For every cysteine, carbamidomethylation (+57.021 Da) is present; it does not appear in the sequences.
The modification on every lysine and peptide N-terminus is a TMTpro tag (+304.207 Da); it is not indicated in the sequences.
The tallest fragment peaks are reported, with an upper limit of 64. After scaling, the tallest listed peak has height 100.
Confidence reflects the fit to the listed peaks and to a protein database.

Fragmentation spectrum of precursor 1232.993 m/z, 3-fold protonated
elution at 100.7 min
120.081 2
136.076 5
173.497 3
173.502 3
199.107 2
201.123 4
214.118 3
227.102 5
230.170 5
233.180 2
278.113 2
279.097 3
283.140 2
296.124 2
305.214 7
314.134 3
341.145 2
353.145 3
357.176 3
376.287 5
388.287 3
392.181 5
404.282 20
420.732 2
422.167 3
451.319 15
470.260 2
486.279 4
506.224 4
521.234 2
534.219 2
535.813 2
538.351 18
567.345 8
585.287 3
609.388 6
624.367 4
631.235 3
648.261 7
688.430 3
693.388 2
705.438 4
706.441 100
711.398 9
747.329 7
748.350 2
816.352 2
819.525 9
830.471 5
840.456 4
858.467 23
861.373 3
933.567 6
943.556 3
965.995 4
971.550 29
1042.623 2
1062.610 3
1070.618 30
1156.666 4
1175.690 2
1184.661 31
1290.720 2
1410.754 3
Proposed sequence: VYGSFLVNPESGYNVSLLYDLENLPASK
Confidence: very strong, 99%
Could also be: n/a
Modified residues: only the fixed ones
Molecular formula: C158[13C]14H264N34[15N]4O51
Matched intensity: 86%
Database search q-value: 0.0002
Measured neutral mass: 3695.957 Da
Stretches of unproven order: P9-E10, S11-Y19
Explained peaks:
immonium F: 120.081
immonium Y: 136.076
internal PE-CO: 199.107
internal SL: 201.123
internal VN: 214.118
internal PE: 227.102
internal YN: 278.113
internal YD: 279.097
internal PES-H2O: 296.124
cleaved tag: 305.214
internal PES: 314.134
internal NPE: 341.145
internal LEN: 357.176
a1: 376.287
internal LYD: 392.181
b1: 404.282
internal SGYN: 422.167
y1: 451.319
internal LENL: 470.260
internal PESGY: 534.219
y2: 538.351
b2: 567.345
y3: 609.388
b3: 624.367
internal PESGYN: 648.261
y4-H2O: 688.430
b4-H2O: 693.388
y4: 706.441
b4: 711.398
y5: 819.525
a5: 830.471
b5-H2O: 840.456
b5: 858.467
y6: 933.567
a6: 943.556
b6: 971.550
a7: 1042.623
y7: 1062.610
b7: 1070.618
a8: 1156.666
y8: 1175.690
b8: 1184.661
y9: 1290.720
b10: 1410.754

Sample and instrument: Biological source: Rattus norvegicus. Conditions of this sample: material: whole brain. The proteins underwent trypsin digestion. Setup: Orbitrap Fusion, HCD.